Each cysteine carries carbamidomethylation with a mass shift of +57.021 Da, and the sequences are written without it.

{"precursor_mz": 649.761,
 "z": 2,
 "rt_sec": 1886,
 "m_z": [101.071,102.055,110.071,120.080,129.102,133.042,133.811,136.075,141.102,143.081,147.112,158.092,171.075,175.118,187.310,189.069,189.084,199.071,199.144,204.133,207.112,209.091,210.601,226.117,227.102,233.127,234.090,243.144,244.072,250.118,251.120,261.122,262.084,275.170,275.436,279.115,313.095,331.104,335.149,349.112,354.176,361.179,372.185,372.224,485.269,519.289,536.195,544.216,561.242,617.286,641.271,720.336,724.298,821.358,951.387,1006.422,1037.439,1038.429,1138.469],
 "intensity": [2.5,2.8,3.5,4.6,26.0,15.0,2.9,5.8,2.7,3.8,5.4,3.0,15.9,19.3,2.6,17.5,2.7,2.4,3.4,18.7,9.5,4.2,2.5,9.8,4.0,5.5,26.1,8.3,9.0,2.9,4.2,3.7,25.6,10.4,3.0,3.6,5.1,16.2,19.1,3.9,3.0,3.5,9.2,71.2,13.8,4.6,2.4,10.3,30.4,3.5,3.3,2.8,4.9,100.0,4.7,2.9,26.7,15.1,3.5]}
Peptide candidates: {"CTSEPYPECR": "high, 99%"}
Chemical formula: C52H79N15O20S2
Calculated monoisotopic mass: 1297.5067 Da
Share of listed intensity explained: 55%
Backbone bonds with an ion: 8 of 9
Measured neutral mass: 1297.507 Da
Fragment matches: y1 = 175.118, y2 = 335.149, y4 = 561.242, y5 = 724.298, y6 = 821.358, y8 = 1037.439, y9 = 1138.469, b2 = 262.084, b3 = 349.112, y1-17 = 158.092, y4-17 = 544.216, b2-18 = 244.072, b3-18 = 331.104, a1 = 133.042, a2 = 234.090, internal-TS-18 = 171.075, internal-TS = 189.084, internal-EP-18 = 209.091, internal-EP = 227.102, internal-PY-28 = 233.127, internal-PY = 261.122, immonium E = 102.055, immonium Y = 136.075

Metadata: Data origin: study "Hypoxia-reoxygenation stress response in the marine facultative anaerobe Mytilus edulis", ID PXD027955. Biological source: Mytilus edulis. Sample conditions: material: digestive gland mitochondria; extract: phosphoprotein enrichment; treatment: normoxic control. The sample was digested using trypsin. Acquisition was done on Q Exactive.